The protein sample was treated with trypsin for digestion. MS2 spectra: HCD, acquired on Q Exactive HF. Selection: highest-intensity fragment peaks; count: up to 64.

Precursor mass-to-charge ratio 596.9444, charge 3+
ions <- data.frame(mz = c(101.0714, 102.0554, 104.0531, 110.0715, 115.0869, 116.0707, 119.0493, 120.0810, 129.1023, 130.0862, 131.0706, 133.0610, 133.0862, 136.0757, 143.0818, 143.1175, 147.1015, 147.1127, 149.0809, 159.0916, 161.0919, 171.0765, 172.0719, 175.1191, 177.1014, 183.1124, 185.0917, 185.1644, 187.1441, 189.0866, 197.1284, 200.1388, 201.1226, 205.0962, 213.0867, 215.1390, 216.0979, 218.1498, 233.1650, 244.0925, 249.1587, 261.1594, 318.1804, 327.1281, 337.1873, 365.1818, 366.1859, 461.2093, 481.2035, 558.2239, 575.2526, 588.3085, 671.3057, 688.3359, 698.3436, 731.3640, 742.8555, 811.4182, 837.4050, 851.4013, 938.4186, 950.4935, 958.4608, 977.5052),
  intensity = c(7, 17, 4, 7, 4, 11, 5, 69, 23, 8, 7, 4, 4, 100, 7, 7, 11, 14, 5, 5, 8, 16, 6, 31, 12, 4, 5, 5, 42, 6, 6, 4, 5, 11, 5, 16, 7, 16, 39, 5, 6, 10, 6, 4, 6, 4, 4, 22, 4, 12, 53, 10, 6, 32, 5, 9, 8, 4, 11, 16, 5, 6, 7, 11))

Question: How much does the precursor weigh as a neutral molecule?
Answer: Evaluating 3 × (m/z − 1.00728) gives 1787.811 Da.

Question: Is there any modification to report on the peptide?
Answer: Nope.

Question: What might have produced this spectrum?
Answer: FIGFETNEYLNGNDR
Estimated confidence: confident, 99%
Could also be: n/a

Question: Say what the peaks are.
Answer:
ion	m/z
y1	175.1191
y4	461.2093
y5	575.2526
y6	688.3359
y7	851.4013
b2	261.1594
b3	318.1804
b8	938.4186
y5-NH3	558.2239
y6-NH3	671.3057
a2	233.1650
int NG	172.0719
int GF-CO	177.1014
int GF	205.0962
int TN	216.0979
int NE	244.0925
immonium E	102.0554
immonium F	120.0810
immonium Y	136.0757

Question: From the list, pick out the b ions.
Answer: b2, b3 and b8.